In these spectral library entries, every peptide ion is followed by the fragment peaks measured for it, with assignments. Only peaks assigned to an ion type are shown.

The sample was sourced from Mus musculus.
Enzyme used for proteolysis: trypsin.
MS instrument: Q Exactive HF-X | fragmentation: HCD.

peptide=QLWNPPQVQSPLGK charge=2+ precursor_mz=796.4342
129.102 100 y1-H2O
130.086 6 y1-NH3
147.112 9 y1
159.091 25 Imm-W
186.123 12 y2-H2O
204.134 11 y2
214.154 18 a2
224.139 7 b2-H2O
242.149 17 b2
412.220 10 VQSP internal
414.271 10 y4
428.229 10 b3
501.302 7 y5
524.260 9 b4-H2O
525.800 29 y10(2+)
542.272 5 b4
637.326 6 PPQVQS internal
953.541 15 y9
1050.595 58 y10
1164.646 10 y11
Assignment confidence: high, 99%

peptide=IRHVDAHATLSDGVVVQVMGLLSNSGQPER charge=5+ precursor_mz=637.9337
226.118 14 QP internal
228.135 21 VQ internal
327.203 12 VVQ internal
401.214 58 y3
501.270 11 b9(2+)
529.277 13 y4
586.294 35 y5
658.842 15 b12(2+)
673.328 33 y6
678.336 10 b13-H2O(2+)
687.348 99 b13(2+)
727.889 25 b14-H2O(2+)
736.879 100 b14(2+)
786.418 76 b15(2+)
835.944 16 b16(2+)
857.370 17 y8-NH3
874.400 54 y8
899.980 28 b17(2+)
900.482 38 b8
970.460 11 y9-NH3
987.488 22 y9
1043.526 10 b20(2+)
1157.593 18 y11
1288.626 12 y12
Assignment confidence: high, 99%

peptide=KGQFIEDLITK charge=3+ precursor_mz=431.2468
102.055 14 Imm-E
120.081 72 Imm-F
129.102 52 y1-H2O
130.086 17 y1-NH3
147.113 40 y1
230.151 15 y2-H2O
248.160 76 y2
297.156 16 b3-NH3
314.182 20 b3
361.244 30 y3
433.256 13 a4
444.224 36 b4-NH3
461.250 100 b4
474.328 18 y4
574.333 24 b5
589.358 35 y5
700.386 19 y6-H2O
718.397 54 y6
818.396 10 b7
Assignment confidence: high, 99%